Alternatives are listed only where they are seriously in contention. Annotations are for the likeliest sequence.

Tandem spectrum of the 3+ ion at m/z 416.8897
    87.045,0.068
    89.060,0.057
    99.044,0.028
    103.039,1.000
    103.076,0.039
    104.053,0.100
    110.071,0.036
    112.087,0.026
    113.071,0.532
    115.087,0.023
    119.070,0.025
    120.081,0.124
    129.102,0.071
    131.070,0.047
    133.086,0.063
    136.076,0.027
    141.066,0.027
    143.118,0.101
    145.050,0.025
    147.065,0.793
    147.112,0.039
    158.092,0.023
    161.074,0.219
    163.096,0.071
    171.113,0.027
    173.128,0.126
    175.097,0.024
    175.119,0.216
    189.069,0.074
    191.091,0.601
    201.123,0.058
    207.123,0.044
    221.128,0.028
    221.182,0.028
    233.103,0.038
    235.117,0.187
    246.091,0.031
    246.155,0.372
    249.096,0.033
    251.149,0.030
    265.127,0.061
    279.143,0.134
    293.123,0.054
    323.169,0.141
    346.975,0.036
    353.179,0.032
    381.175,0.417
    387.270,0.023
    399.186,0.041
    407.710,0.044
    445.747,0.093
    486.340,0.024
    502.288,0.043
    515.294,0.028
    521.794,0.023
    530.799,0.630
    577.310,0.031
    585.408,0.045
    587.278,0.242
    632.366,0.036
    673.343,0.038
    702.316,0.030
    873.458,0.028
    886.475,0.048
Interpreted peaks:
y1	175.119
y7^2	445.747
y8^2	502.288
y9^2	530.799
b2	189.069
b3	246.091
y1-17	158.092
y5-17	673.343
y7-17	873.458
y9-18^2	521.794
a2	161.074
imm(M)	104.053
imm(R-17)	112.087
Peptide matches: {"GMGLSLMRLDR": "90%"}
Mods: none | Intensity explained: 20% | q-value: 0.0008 | Observed mass: 1247.647 Da

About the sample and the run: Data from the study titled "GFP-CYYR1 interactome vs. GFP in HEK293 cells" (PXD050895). The sample was obtained from Homo sapiens. Sample conditions: strain: HEK293; material: cell lysate; extract: GFP-Trap affinity pull-down. Protease used: trypsin. Fragment spectra were generated by HCD and measured on Q Exactive HF-X.